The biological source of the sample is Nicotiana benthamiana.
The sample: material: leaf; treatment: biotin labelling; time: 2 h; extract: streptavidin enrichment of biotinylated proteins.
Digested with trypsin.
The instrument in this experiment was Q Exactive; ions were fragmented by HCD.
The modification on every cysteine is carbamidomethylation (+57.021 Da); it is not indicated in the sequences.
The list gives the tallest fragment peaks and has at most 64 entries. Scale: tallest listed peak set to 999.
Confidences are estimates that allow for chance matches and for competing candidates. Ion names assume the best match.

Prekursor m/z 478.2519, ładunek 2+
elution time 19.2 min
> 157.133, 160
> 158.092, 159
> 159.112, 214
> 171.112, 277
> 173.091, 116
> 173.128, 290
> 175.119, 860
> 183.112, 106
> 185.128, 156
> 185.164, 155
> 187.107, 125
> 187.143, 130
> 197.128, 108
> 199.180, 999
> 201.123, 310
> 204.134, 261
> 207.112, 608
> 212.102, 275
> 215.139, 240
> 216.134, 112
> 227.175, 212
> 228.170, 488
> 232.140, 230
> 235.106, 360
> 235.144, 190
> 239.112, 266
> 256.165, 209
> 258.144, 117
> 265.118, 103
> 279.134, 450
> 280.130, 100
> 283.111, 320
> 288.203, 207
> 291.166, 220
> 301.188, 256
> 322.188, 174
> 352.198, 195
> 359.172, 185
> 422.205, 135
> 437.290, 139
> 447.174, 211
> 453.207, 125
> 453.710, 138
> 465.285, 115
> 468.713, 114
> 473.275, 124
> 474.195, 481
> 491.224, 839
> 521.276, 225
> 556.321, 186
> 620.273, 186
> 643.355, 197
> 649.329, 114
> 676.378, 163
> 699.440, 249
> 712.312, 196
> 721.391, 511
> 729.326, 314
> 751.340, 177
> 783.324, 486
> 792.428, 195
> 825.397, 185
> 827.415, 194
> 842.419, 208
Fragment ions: 187.107 -> y2-NH3; 204.134 -> y2; 207.112 -> a2; 235.106 -> b2; 291.166 -> y3; 352.198 -> y7-H2O++; 422.205 -> y4; 521.276 -> y5; 721.391 -> y7; 792.428 -> y8
Proposed peptides:
  YASLVMSGK (prob. 99%)
Modified residues: none | Formula: C42H70N10O13S | Backbone bonds with an ion: 6 of 8 | Observed mass: 954.489 Da